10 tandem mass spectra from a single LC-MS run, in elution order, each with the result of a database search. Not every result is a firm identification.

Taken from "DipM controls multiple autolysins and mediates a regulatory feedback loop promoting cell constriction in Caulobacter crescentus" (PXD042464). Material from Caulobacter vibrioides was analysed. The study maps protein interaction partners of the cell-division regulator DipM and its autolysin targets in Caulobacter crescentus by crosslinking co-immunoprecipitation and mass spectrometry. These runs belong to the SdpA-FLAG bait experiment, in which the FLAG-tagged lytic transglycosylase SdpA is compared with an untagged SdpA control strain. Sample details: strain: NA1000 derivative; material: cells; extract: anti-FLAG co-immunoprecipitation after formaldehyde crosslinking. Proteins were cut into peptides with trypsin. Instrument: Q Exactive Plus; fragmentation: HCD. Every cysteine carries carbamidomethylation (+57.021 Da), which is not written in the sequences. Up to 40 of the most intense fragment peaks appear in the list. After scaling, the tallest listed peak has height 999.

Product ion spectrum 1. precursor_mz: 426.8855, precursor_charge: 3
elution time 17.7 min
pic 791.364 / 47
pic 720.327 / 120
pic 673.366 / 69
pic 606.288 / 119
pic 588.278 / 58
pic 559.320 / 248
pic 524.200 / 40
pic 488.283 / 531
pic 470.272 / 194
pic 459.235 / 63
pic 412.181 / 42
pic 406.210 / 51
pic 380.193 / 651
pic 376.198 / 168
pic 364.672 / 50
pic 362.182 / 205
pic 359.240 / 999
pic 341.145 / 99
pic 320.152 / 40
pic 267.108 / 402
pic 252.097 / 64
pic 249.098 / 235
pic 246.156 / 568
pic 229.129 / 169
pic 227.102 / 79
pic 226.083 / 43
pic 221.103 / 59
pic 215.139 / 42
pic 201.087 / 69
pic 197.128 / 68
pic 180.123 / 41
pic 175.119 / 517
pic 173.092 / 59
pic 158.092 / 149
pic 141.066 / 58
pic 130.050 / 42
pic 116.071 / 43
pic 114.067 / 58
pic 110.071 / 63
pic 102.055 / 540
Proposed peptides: {"EHLPENAEIAR": 0.99}
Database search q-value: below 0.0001
Protein match: Uncharacterized protein (CCNA_01929, A0A0H3C938)
Position in protein: 48-58
Ion assignments: 175.119 y1 +R; 246.156 y2 +A; 359.240 y3 +I; 180.123 y3²⁺; 488.283 y4 +E; 559.320 y5 +A; 673.366 y6 +N; 267.108 b2 +EH; 380.193 b3 +L; 606.288 b5 +PE; 720.327 b6 +N; 791.364 b7 +A; 158.092 y1-NH3; 229.129 y2-NH3; 470.272 y4-H2O; 249.098 b2-H2O; 362.182 b3-H2O; 459.235 b4-H2O; 588.278 b5-H2O; 102.055 a1; 173.092 internal AE-CO; 201.087 internal AE; 227.102 internal PE; 341.145 internal PEN; 412.181 internal PENA; 110.071 H immonium

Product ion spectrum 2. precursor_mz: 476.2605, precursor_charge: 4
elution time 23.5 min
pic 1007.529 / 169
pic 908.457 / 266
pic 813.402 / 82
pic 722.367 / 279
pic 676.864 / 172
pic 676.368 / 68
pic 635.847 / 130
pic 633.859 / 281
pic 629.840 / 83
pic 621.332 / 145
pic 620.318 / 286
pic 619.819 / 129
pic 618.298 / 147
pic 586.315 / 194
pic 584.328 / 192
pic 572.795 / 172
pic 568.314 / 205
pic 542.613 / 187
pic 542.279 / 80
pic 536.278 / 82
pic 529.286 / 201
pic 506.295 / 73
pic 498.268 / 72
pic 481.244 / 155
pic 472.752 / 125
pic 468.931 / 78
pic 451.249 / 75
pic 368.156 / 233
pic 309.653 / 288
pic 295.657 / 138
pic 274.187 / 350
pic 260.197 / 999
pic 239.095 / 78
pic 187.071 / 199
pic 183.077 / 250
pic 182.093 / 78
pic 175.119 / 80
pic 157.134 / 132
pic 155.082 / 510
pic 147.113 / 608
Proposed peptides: {"QAGELHVHRVELASDLK": 0.90}
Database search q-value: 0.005
Protein match: Alanine--tRNA ligase (alaS, Q9A5C1)
Position in protein: 526-542
Ion assignments: 147.113 y1 +K; 260.197 y2 +L; 584.328 y10²⁺; 633.859 y11²⁺ +V; 506.295 y13³⁺ +LH; 568.314 y15³⁺ +GE; 182.093 b2-H2O; 183.077 b2-NH3; 368.156 b4-H2O; 481.244 b5-H2O; 618.298 b6-H2O; 309.653 b6-H2O²⁺; 619.819 b11-H2O²⁺; 620.318 b11-NH3²⁺; 676.368 b12-H2O²⁺; 676.864 b12-NH3²⁺; 813.402 b15-NH3²⁺; 187.071 internal GE

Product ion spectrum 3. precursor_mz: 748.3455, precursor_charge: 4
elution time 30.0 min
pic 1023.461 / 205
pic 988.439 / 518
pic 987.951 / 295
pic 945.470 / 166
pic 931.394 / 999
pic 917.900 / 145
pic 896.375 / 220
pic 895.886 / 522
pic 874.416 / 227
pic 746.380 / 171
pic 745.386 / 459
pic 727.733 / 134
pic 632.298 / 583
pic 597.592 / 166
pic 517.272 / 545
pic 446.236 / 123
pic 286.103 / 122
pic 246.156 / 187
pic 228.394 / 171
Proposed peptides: {"ANAPSCGHDHHNHGVAGAALAAELDAAEAR": 0.90}
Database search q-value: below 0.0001
Protein match: Zinc uptake regulation protein (CCNA_00362, A0A0H3C4D3)
Position in protein: 2-31
Ion assignments: 246.156 y2 +AR; 446.236 y4 +AE; 517.272 y5 +A; 632.298 y6 +D; 745.386 y7 +L; 874.416 y8 +E; 945.470 y9 +A; 895.886 b18²⁺; 597.592 b18³⁺; 931.394 b19²⁺ +A; 987.951 b20²⁺ +L; 1023.461 b21²⁺ +A

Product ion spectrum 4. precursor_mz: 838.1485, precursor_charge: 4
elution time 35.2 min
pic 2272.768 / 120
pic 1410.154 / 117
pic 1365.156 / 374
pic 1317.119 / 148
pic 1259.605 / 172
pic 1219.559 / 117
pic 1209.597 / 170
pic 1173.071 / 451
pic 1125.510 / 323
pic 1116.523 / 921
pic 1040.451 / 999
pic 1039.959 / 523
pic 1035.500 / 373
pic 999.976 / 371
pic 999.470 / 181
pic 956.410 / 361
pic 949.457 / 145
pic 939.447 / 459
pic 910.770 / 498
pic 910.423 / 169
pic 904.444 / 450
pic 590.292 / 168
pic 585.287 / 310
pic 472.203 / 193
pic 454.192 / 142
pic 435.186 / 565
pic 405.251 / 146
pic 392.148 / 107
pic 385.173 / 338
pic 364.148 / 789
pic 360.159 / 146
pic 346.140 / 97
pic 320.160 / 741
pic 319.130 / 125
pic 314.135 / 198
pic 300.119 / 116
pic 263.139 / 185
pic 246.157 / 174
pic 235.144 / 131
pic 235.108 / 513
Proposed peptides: {"AEYAVSPDTAIYATATGNKKDYDTNVATQDR": 0.90}
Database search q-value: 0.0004
Protein match: Beta-barrel porin type 2 (CCNA_00162, A0A0H3C3X1)
Position in protein: 225-255
Ion assignments: 590.292 y5; 904.444 y8 +TNV; 999.470 y18²⁺; 1116.523 y20²⁺ +YA; 1173.071 y21²⁺ +I; 1365.156 y25²⁺; 910.423 y25³⁺; 939.447 y26³⁺ +S; 364.148 b3 +AEY; 435.186 b4 +A; 346.140 b3-H2O; 300.119 internal SPD; 314.135 internal PDT; 385.173 internal PDTA; 999.976 y18²⁺ M+1

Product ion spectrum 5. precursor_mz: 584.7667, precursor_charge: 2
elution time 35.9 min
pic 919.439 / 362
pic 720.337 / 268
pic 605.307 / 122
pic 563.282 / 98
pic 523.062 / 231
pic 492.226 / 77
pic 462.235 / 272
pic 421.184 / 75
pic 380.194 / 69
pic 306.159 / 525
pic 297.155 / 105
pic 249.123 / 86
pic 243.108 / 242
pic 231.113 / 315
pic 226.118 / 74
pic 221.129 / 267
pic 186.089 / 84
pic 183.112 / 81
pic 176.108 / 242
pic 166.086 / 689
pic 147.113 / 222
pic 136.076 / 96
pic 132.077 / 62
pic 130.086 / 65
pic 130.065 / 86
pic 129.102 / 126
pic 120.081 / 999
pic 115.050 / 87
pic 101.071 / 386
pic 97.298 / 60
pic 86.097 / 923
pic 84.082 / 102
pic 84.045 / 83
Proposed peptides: {"GGQYAETPAGAF": 0.90}
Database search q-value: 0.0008
Protein match: NADH-ubiquinone oxidoreductase subunit (CCNA_03718, A0A0H3CCA7)
Position in protein: 308-319
Ion assignments: 166.086 y1 +F; 462.235 y5; 563.282 y6 +T; 115.050 b2 +GG; 243.108 b3 +Q; 226.118 internal PAG; 297.155 internal PAGA; 84.045 E-H2O immonium; 101.071 Q immonium; 120.081 F immonium; 136.076 Y immonium
Looks chimeric with: FTAQDIADMR, 2+, precursor 584.28. Ions: 249.123 b2; 306.159 y2; 421.184 y3; 492.226 y4; 605.307 y5; 720.337 y6

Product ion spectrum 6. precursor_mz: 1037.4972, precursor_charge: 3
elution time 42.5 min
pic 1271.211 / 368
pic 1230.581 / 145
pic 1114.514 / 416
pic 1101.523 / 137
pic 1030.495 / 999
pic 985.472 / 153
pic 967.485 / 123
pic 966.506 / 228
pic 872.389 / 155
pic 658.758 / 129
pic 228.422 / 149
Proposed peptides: {"GERDPM(+15.99)AVIEPEASPLTAEAPAGEGSPM(+15.99)LR": 0.60, "another sequence or form": 0.40}
Ion assignments: 1030.495 y10; 1101.523 y11 +A; 1230.581 y12 +E; 872.389 b8; 985.472 b9 +I; 1114.514 b10 +E

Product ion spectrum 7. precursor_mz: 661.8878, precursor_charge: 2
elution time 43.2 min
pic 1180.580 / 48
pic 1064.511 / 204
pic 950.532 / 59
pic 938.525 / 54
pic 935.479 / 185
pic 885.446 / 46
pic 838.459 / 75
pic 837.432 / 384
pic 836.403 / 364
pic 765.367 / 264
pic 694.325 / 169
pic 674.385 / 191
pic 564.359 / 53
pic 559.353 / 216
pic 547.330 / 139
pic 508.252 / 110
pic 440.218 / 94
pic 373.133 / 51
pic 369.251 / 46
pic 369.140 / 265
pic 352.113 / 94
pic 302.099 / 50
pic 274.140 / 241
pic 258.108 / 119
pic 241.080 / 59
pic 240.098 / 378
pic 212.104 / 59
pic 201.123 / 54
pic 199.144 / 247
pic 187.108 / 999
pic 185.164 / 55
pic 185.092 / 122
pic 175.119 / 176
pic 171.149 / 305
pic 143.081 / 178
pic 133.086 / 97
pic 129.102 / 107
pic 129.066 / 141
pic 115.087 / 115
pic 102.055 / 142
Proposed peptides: {"VVLGVKNPLESPA": 0.90}
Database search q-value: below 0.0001
Protein match: Release factor glutamine methyltransferase (prmC, Q9A9T7)
Position in protein: 277-289
Ion assignments: 187.108 y2 +PA; 274.140 y3 +S; 199.144 b2 +VV; 369.251 b4 +LG; 837.432 y8-H2O; 171.149 a2; 102.055 E immonium
Looks chimeric with: AADDLYDGITLR, 2+, precursor 661.83. Ions: 143.081 b2; 175.119 y1; 258.108 b3; 373.133 b4; 559.353 y5; 674.385 y6; 950.532 y8; 1180.580 y10

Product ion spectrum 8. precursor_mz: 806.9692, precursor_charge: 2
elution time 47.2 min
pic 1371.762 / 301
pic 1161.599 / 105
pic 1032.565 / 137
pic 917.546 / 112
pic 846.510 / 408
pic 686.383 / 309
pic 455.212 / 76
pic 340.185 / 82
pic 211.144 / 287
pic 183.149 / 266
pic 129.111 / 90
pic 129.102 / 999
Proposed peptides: {"LKPLEDAPGSFVLVK": 0.90}
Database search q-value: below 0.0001
Protein match: Poly(3-hydroxyalkanoate) polymerase (CCNA_01444, A0A0H3C9D4)
Position in protein: 655-669
Ion assignments: 846.510 y8; 917.546 y9 +A; 1032.565 y10 +D; 1161.599 y11 +E; 1371.762 y13 +PL; 686.383 y13²⁺; 129.102 y1-H2O; 183.149 internal PL-CO; 211.144 internal PL; 340.185 internal PLE; 455.212 internal PLED

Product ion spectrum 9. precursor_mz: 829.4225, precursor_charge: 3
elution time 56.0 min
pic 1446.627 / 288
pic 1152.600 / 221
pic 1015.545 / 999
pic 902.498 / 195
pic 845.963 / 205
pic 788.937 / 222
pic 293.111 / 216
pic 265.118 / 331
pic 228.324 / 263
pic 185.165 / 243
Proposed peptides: {"YESGM(+15.99)VINPLTIHPDTTLAEIR": 0.90}
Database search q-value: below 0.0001
Protein match: Inosine-5'-monophosphate dehydrogenase (guaB, A0A0H3C768)
Position in protein: 87-108
Ion assignments: 1015.545 y9; 1152.600 y10 +H; 788.937 y14²⁺; 845.963 y15²⁺ +N; 902.498 y16²⁺ +I; 293.111 b2 +YE; 265.118 a2

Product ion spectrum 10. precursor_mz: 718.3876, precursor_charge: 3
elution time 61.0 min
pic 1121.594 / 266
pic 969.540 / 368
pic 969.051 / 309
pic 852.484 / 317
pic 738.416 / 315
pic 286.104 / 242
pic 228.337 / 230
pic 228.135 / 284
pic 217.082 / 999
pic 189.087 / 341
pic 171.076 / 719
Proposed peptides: {"TDSFVQILKDNDLFELKK": 0.60, "another sequence or form": 0.40}
Ion assignments: 1121.594 y9; 738.416 y12²⁺ +ILK; 969.051 y16²⁺; 217.082 b2 +TD; 286.104 b3-H2O; 189.087 a2; 228.135 internal VQ